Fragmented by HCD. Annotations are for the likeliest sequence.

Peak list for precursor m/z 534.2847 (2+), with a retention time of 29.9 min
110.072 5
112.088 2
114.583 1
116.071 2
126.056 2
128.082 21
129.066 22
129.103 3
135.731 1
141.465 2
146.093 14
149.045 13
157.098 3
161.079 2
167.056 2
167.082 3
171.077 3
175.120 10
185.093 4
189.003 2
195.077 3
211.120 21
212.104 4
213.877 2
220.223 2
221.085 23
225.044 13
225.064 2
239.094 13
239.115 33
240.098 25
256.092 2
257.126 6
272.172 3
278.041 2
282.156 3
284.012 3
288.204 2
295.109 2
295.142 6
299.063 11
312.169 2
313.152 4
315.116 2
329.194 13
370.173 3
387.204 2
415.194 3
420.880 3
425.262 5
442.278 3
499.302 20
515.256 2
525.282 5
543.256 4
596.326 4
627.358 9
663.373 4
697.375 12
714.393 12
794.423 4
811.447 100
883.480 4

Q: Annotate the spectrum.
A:
| m/z | ion |
|---|---|
| 175.120 | y1 |
| 272.172 | y2 |
| 329.194 | y3 |
| 442.278 | y4 |
| 499.302 | y5 |
| 627.358 | y6 |
| 714.393 | y7 |
| 811.447 | y8 |
| 257.126 | b2 |
| 312.169 | y3-NH3 |
| 794.423 | y8-NH3 |
| 239.115 | b2-H2O |
| 240.098 | b2-NH3 |
| 525.282 | parent-H2O 2+ |
| 157.098 | internal PS-CO |
| 167.082 | internal PS-H2O |
| 185.093 | internal PS |
| 295.142 | internal QPS-H2O |
| 313.152 | internal QPS |
| 370.173 | internal PSQG |
| 112.088 | R-NH3 immonium |

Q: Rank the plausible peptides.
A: QQPSQGLGPR [very high, 99%]

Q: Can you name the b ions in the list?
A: b2.

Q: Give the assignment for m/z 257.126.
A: m/z 257.126 represents b2, namely the first 2 residues (QQ), charge 1+.